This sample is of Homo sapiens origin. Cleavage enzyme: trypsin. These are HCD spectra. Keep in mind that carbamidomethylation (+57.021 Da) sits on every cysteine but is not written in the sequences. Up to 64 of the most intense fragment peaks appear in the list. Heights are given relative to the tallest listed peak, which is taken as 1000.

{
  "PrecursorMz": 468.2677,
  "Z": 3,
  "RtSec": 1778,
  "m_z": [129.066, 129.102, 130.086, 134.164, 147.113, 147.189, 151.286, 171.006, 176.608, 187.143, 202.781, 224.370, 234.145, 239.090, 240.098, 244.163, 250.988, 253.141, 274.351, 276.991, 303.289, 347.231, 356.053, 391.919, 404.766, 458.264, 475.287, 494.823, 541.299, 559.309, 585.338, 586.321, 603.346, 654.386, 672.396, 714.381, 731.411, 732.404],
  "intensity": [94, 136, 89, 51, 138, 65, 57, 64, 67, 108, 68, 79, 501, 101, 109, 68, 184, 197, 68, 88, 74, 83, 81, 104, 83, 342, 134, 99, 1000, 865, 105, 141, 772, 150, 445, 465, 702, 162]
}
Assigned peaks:
ion	m/z
y1	147.113
y2	234.145
y3	347.231
y4	475.287
y5	603.346
y6	731.411
b4	458.264
b5	559.309
b6	672.396
b10^2	585.338
y1-18	129.102
y1-17	130.086
y5-17	586.321
y6-17	714.381
b5-18	541.299
b6-18	654.386
Possible peptides:
1. KTVETLQQQLSK [0.99]
Share of listed intensity explained: 75%
Bonds covered: 8 of 11
Organism: Homo sapiens
Precursor neutral mass: 1401.781 Da
Stretches of unproven order: K1-E4